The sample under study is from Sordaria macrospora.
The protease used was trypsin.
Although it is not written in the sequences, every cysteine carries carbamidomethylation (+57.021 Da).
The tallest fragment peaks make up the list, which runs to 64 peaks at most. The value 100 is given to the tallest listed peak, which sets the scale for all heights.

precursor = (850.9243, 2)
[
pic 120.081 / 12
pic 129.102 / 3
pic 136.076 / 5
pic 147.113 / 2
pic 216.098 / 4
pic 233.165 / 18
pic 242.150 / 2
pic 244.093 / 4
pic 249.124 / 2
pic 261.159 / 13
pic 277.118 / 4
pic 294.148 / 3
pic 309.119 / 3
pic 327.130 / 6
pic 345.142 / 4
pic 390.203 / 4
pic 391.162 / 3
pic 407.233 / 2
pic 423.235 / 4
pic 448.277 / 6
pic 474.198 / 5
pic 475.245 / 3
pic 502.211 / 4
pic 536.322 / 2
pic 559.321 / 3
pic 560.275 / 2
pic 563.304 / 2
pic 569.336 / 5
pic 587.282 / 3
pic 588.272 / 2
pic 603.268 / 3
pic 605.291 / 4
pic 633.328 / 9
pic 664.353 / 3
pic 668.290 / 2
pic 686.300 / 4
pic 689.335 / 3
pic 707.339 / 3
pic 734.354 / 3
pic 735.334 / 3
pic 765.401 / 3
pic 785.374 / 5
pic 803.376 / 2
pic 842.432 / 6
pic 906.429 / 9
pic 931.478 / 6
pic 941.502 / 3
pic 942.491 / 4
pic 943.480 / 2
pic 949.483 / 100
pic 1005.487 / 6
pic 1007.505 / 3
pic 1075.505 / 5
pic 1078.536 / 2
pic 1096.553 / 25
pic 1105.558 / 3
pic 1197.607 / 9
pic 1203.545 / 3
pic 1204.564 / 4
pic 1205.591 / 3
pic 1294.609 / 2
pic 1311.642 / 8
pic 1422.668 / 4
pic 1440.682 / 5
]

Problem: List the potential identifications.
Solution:
- LFENTFPSTTDTTVK: 0.99

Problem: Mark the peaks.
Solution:
ion	m/z
imm(F)	120.081
y1-H2O	129.102
y1	147.113
internal-NT	216.098
a2	233.165
internal-EN	244.093
internal-TF	249.124
b2	261.159
internal-FE	277.118
internal-ENT-H2O	327.130
internal-ENT	345.142
b3	390.203
internal-FEN	391.162
y4	448.277
y9²⁺	475.245
internal-PSTTD	502.211
y5	563.304
b5-H2O	587.282
b5-NH3	588.272
b5	605.291
y6	664.353
b6-H2O	734.354
b6-NH3	735.334
y7	765.401
y14-H2O²⁺	785.374
y9-H2O	931.478
y9	949.483
y10-H2O	1078.536
y10	1096.553
y11	1197.607
y12-NH3	1294.609
y12	1311.642
y13-H2O	1422.668
y13	1440.682